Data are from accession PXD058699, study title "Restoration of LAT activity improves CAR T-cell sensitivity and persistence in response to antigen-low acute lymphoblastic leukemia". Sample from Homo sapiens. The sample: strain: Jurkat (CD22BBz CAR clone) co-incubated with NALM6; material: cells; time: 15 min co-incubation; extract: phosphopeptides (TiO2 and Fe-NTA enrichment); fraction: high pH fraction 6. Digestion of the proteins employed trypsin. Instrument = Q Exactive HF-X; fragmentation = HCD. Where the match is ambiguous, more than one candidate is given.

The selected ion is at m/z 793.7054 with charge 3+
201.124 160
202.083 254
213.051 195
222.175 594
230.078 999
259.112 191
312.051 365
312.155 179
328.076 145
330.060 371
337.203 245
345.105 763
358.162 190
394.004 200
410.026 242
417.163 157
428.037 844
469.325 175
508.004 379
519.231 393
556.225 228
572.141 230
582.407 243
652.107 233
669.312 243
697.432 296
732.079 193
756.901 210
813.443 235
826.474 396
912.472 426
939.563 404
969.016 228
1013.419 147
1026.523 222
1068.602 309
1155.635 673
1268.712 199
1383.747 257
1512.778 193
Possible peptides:
  NDDIS(ph)ELEDLSELEDLK(+4)DAK(+4): confident
Mods: phosphorylation on S5, a SILAC label on K17 and a SILAC label on K20; From protein: SWI/SNF-related matrix-associated actin-dependent regulator of chromatin subfamily A containing DEAD/H box 1 (SMARCAD1, Q9H4L7); Protein positions: 142-161
Ions assigned: 222.18 [y2] | 337.20 [y3] | 469.33 [y4] | 582.41 [y5] | 697.43 [y6] | 826.47 [y7] | 939.56 [y8] | 1068.60 [y9] | 1155.64 [y10] | 1268.71 [y11] | 1383.75 [y12] | 1512.78 [y13] | 756.90 [y13^2] | 813.44 [y14^2] | 230.08 [b2] | 345.11 [b3] | 912.47 [y16-H3PO4^2] | 969.02 [y17-H3PO4^2] | 1026.52 [y18-H3PO4^2] | 213.05 [b2-NH3] | 328.08 [b3-NH3] | 1013.42 [b9-H3PO4] | 202.08 [a2] | 201.12 [internal-LS] | 358.16 [internal-LED]